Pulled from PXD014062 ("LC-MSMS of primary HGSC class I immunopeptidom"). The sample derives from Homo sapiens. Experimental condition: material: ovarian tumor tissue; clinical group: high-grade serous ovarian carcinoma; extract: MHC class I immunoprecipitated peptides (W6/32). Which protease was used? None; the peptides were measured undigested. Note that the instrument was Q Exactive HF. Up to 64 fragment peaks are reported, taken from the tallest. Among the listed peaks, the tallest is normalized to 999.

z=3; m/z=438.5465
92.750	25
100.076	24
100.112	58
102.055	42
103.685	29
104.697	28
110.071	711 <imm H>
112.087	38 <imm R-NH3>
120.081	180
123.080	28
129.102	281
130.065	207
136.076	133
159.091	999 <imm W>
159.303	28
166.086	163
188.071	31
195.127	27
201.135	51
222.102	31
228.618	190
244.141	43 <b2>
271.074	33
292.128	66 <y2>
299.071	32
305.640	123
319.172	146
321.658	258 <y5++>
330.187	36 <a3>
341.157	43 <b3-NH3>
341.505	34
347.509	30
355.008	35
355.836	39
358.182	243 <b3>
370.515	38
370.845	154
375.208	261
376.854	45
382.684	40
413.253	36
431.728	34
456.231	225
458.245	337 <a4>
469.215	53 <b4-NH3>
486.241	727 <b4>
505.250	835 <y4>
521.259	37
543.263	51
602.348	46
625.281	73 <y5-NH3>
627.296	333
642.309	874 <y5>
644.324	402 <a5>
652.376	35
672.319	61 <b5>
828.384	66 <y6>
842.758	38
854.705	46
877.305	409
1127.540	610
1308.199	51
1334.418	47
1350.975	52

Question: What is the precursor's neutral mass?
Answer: With 1.00728 as the proton mass, (m/z − 1.00728) × 3 = 1312.618 Da.

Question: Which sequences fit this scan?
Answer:
* RSNQWHGRSW (99%)